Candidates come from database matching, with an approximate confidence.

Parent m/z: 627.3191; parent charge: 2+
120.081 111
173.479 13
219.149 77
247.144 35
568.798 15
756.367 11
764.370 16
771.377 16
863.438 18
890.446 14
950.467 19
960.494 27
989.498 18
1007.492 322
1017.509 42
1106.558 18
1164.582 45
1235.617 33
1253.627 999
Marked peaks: [(120.081, "imm(F)"), (219.149, "a2"), (247.144, "b2"), (764.370, "y7"), (863.438, "y8"), (950.467, "y9"), (960.494, "b9"), (1007.492, "y10"), (1017.509, "b10"), (1106.558, "y11"), (1164.582, "b11"), (1253.627, "prec")]
Sequence: FVGSVREGQGFA (0.99)
Mods: none | Molecular formula: C56H84N16O17 | Calculated mass: 1252.6200 Da | Precursor mass error: +2.9 ppm | Share of listed intensity explained: 94% | Bonds covered: 8 of 11 | Taxon: Homo sapiens | Precursor neutral mass: 1252.624 Da | Residues the ladder does not order: R6-Q9

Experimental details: Derived from Homo sapiens. Conditions of this sample: run type: fraction series; strain: SK-N-MC expressing HLA-A*02:01; material: cells; health: Ewing sarcoma; treatment: untreated; extract: HLA class I peptides (bb7.2 immunoprecipitation); fraction: 6. Note that the peptides were measured with no protease digestion. Acquired on Orbitrap Fusion.